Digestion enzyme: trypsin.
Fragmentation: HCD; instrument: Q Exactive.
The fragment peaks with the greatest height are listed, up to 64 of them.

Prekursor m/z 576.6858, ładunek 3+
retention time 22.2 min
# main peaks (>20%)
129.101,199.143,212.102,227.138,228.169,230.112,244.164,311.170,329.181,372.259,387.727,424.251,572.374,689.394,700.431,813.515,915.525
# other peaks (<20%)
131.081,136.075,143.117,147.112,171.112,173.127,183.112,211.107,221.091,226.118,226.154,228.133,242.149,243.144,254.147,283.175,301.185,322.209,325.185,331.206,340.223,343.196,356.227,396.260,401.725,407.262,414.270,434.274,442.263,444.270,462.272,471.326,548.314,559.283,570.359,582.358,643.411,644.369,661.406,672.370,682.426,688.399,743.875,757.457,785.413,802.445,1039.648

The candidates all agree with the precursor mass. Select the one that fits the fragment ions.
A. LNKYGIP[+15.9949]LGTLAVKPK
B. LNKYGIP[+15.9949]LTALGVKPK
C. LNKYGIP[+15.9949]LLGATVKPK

Choose C, LNKYGIP[+15.9949]LLGATVKPK.

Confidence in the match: high, 90%
What each peak is: 147.112 is y1, 244.164 is y2, 372.259 is y3, 471.326 is y4, 572.374 is y5, 643.411 is y6, 322.209 is y6²⁺, 700.431 is y7, 813.515 is y8, 407.262 is y8²⁺, 1039.648 is y10, 228.133 is b2, 356.227 is b3, 689.394 is b6, 802.445 is b7, 401.725 is b7²⁺, 915.525 is b8, 129.101 is y1-H2O, 226.154 is y2-H2O, 227.138 is y2-NH3, 682.426 is y7-H2O, 211.107 is b2-NH3, 559.283 is b5-NH3, 672.370 is b6-NH3, 785.413 is b7-NH3, 143.117 is internal GI-CO, 171.112 is internal GI, 212.102 is internal GAT-H2O, 221.091 is internal YG, 228.169 is internal VK, 230.112 is internal GAT, 242.149 is internal LGA, 243.144 is internal NK, 329.181 is internal GATV, 340.223 is internal IP[+15.9949]L, 343.196 is internal LGAT, 462.272 is internal KYGI, 136.075 is immonium Y